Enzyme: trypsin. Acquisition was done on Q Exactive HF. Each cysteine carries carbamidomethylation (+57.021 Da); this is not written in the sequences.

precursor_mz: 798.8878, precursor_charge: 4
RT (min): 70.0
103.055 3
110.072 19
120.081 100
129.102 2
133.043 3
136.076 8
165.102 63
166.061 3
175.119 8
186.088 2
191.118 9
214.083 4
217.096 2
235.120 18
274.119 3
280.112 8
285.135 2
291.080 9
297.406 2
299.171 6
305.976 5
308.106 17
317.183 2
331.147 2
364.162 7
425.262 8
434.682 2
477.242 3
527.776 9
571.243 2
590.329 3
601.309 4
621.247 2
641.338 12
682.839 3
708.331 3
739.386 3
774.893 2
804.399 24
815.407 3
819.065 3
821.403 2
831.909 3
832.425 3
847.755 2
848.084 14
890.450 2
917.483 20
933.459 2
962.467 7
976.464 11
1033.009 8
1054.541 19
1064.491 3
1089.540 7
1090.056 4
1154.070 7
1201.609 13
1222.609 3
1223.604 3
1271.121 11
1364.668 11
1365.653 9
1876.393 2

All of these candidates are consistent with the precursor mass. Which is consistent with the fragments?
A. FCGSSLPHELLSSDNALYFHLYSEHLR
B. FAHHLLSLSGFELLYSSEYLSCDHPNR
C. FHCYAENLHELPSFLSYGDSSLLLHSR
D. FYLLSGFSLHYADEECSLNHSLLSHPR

Chosen: A (FCGSSLPHELLSSDNALYFHLYSEHLR). Matches (b and y ions) = 25 for A, 1 for B, 2 for C and 1 for D.

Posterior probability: 0.99
Fragment annotation: imm F = 120.081; y6 = 804.399; y7 = 917.483; imm H = 110.072; y8 = 1054.541; internal-PH = 235.120; b2 = 308.106; y9 = 1201.609; y5 = 641.338; y16++ = 976.464; y10 = 1364.668; y21++ = 1271.121; y8++ = 527.776; a2 = 280.112; y3 = 425.262; y17++ = 1033.009; y1 = 175.119; imm Y = 136.076; y19++ = 1154.070; y25+++ = 962.467; y18++ = 1089.540; internal-PHE = 364.162; internal-NAL = 299.171; y9++ = 601.309; internal-PHELL = 590.329; b11-H2O = 1223.604; imm C(cam) = 133.043; y10++ = 682.839; y13++ = 831.909; internal-LPHE = 477.242; y20+++ = 815.407; b13++ = 708.331; y20++ = 1222.609; y11++ = 739.386; y21+++ = 847.755; y12++ = 774.893; internal-FH = 285.135; internal-NA = 186.088